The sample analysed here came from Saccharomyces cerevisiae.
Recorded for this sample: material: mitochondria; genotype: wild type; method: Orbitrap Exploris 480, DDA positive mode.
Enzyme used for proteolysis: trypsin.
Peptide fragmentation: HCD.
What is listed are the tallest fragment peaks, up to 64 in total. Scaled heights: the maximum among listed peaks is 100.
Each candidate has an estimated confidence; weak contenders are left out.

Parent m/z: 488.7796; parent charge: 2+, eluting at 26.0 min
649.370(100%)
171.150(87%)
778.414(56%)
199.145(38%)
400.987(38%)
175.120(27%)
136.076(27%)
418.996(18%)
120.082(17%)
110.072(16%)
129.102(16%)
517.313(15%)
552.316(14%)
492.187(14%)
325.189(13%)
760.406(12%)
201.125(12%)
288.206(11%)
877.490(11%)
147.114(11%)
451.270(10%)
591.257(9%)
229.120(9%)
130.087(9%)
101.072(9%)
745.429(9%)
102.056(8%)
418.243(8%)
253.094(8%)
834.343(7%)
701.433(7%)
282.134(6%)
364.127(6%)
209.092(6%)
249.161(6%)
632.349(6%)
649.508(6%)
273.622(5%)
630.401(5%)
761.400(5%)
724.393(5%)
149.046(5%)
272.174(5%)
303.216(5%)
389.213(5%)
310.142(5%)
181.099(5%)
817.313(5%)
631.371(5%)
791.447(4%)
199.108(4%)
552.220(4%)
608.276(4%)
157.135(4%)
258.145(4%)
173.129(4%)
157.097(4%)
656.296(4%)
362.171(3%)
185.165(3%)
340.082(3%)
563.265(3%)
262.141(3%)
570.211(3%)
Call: VVEPTYIR
Estimated confidence: secure, 99%
Mods: none
Elemental formula: C45H73N11O13
Calculated monoisotopic mass: 975.5389 Da
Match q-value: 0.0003
Source protein: External NADH-ubiquinone oxidoreductase 2, mitochondrial (NDE2, Q07500)
Order not fixed by the main ion series: none
Annotation: 102.06 [imm E] | 136.08 [imm Y] | 171.15 [a2+] | 175.12 [y1+] | 181.10 [int PT-H2O] | 199.11 [int PT] | 199.15 [b2+] | 201.13 [int VE-CO] | 229.12 [int VE] | 288.21 [y2+] | 325.19 [y5++] | 362.17 [int PTY] | 451.27 [y3+] | 552.32 [y4+] | 632.35 [y5-NH3+] | 649.37 [y5+] | 760.41 [y6-H2O+] | 778.41 [y6+] | 877.49 [y7+]